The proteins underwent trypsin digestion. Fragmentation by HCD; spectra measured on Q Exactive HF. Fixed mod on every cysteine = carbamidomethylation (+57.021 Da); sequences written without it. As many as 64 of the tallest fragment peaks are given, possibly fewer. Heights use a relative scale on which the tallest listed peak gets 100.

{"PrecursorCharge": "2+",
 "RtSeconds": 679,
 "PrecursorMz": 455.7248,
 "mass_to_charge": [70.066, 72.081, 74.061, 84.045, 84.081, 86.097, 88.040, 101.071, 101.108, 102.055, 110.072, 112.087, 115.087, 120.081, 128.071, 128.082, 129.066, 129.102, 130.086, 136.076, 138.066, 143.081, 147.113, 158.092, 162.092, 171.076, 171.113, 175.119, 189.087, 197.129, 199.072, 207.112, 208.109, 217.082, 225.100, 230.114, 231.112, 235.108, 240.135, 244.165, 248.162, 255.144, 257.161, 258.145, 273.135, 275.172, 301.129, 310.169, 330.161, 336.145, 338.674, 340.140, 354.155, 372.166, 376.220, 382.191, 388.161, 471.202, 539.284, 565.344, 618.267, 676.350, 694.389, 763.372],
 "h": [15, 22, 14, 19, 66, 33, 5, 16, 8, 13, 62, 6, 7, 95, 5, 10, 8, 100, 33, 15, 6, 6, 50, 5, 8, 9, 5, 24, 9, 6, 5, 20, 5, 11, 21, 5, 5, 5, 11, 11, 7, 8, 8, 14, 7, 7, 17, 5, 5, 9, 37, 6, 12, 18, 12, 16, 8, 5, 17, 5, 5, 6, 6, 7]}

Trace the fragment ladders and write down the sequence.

Charge 2+ and m/z 455.7248 put the neutral mass of the precursor at 909.435 Da.

y series (read from the C-terminus; start 19.018, water plus a proton):
y1 147.113: +128.095 = K
y2 275.172: +128.059 = Q
y3 376.220: +101.048 = T
y4 539.284: +163.064 = Y
y6 763.372: +224.088 = a gap that fits H + S (order open)
Gap between the last y ion and the whole peptide (MH+): 147.07 = F

Beginning at a proton (1.007), read the b ions from the N-terminus:
b2 235.108: +234.101 = a gap that fits A + Y, or F + S, or H + P (order open)
b3 372.166: +137.058 = H

Given the precursor mass, the b ion at 235.108 and the y ion at 763.372 break bonds that are 87.03 apart: S

Spectrum assigned to FSHYTQK (calc. 909.434 Da).

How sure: near certain
Fragment annotation: imm T (74.061); imm Q-NH3 (84.045); imm K-NH3 (84.081); imm Q (101.071); imm K (101.108); imm H (110.072); imm F (120.081); y1-H2O (129.102); y1-NH3 (130.086); imm Y (136.076); y1 (147.113); a2 (207.112); internal SH (225.100); internal TQ (230.114); b2 (235.108); y2-H2O (257.161); y2-NH3 (258.145); internal HY-CO (273.135); y2 (275.172); internal HY (301.129); y5-NH3++ (330.161); y5++ (338.674); b3-H2O (354.155); b3 (372.166); y3 (376.220); y6++ (382.191); internal SHY (388.161); y4 (539.284); b5-H2O (618.267); y6 (763.372)